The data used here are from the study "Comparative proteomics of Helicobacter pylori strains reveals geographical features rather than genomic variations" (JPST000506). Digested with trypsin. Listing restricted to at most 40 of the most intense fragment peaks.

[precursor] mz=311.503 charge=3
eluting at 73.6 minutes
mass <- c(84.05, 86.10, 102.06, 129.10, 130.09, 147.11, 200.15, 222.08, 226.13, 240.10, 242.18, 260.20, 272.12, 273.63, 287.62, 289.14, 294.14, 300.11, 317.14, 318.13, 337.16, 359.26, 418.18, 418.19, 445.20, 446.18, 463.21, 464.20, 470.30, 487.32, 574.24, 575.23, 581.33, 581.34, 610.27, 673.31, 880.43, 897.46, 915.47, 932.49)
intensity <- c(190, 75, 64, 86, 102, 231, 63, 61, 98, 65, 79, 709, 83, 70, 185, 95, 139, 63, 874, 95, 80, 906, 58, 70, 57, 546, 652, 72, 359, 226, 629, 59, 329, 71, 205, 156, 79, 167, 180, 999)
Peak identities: y1 +K 147.11; y2 +L 260.20; y3 +V 359.26; y4 +Q 487.32; b2 +RC(+57.02) 317.14; b3 +E 446.18; b4 +Q 574.24; b4^2 287.62; b5 +V 673.31; b5^2 337.16; y1-18 129.10; y1-17 130.09; y2-18 242.18; y4-17 470.30; b2-17 300.11; a2 289.14; a3 418.18; precursor 932.49
Ranking:
- RC(+57.02)EQVLK, probability 99%
Modified residues: carbamidomethylation on C2
Monoisotopic mass: 931.4909 Da
Bond coverage: 5 of 6
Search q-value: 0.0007
Protein match: Isoleucine--tRNA ligase (ileS, P56456)
Position in protein: 912-918
Neutral mass: 931.487 Da
Stretches of unproven order: R1-C2